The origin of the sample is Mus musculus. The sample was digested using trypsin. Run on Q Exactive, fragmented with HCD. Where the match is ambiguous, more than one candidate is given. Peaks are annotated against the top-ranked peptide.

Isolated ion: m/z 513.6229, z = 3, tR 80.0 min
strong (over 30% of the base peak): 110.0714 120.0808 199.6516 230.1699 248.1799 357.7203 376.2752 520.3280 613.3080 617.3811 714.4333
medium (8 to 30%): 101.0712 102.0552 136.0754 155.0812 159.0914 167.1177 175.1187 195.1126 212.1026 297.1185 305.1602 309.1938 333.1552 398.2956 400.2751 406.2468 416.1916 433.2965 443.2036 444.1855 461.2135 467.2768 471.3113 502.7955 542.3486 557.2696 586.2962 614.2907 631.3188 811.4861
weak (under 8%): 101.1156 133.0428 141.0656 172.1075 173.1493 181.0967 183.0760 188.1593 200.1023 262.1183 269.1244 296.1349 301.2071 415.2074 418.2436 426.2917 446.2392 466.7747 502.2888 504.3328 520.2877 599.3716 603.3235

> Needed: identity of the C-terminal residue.
K = lysine.

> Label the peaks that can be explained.
376.28 y1 +K(+229.16)
433.30 y2 +G
520.33 y3 +S
617.38 y4 +P
309.19 y4^2
714.43 y5 +P
357.72 y5^2
811.49 y6 +P
406.25 y6^2
200.10 b2 +QA
461.21 b5 +GGF
631.32 b7 +LG
599.37 y4-18
183.08 b2-17
296.13 b4-18
297.12 b4-17
443.20 b5-18
444.19 b5-17
557.27 b6-17
613.31 b7-18
614.29 b7-17
101.07 a1
172.11 a2
603.32 a7
155.08 int(GP)
167.12 int(PP-28)
195.11 int(PP)
262.12 int(GGF)
333.16 int(AGGF)
120.08 imm F
230.17 cleaved tag

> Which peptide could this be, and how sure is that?
QAGGFLGPPPPSGK(+229.16) (very strong)